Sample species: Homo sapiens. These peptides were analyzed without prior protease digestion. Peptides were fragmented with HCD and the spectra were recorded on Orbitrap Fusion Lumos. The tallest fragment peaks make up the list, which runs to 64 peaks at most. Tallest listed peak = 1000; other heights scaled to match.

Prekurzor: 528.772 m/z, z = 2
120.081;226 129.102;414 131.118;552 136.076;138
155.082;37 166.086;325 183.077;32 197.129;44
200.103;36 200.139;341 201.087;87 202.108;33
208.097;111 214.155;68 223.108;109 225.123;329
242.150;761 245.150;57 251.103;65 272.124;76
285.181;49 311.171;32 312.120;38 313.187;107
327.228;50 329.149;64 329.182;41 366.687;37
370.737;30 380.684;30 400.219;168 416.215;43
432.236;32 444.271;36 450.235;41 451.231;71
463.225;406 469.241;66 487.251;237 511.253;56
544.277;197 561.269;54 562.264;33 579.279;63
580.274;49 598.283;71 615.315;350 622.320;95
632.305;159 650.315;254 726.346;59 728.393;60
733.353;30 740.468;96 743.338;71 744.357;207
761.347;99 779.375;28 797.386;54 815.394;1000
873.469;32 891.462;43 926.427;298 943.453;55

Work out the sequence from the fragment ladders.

Converting the precursor at m/z 528.772 (2+) to neutral mass gives 1055.529 Da.

Series: y; read from: C-terminus; start: water plus a proton (19.018):
y1 166.086: +147.068 = F
y2 329.149: +163.063 = Y
y4 544.277: +215.128 = perhaps K + S (order unknown)
y5 615.315: +71.038 = A
y6 744.357: +129.042 = E
y7 815.394: +71.037 = A
y8 943.453: +128.059 = Q
MH+ exceeds the last y ion by 113.08, corresponding to L/I

b series, N-terminal end first, starting from the mass of a proton (1.007):
b2 242.150: +241.143 = perhaps L/I + Q (order unknown)
b3 313.187: +71.037 = A
b? 728.393: +415.206 = a gap of unknown composition
b? 891.462: +163.069 = Y
Step from the last b ion to MH+ less water: 147.06 = F

Combined: LQAEA(215.128 Da)YF. These steps give only the mass of each gap. Leu and Ile weigh the same, so both are written L.

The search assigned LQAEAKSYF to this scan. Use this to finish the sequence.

215.128 Da is KS, whose residues add up to 215.127.
The peptide's calculated mass is 1055.529 Da.

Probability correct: 99%
Fragment assignments: {"120.081": "F immonium", "136.076": "Y immonium", "166.086": "y1", "183.077": "internal AE-H2O", "200.103": "internal QA", "200.139": "internal AK", "201.087": "internal AE", "214.155": "a2", "223.108": "internal SY-CO", "225.123": "b2-NH3", "242.150": "b2", "251.103": "internal SY", "272.124": "internal AEA", "311.171": "internal EAK-H2O", "313.187": "b3", "329.149": "y2", "329.182": "internal EAK", "400.219": "internal AEAK", "416.215": "internal EAKS", "450.235": "internal AKSY", "463.225": "y8-H2O++", "544.277": "y4", "598.283": "y5-NH3", "615.315": "y5", "726.346": "y6-H2O", "728.393": "b7", "744.357": "y6", "797.386": "y7-H2O", "815.394": "y7", "891.462": "b8", "926.427": "y8-NH3", "943.453": "y8"}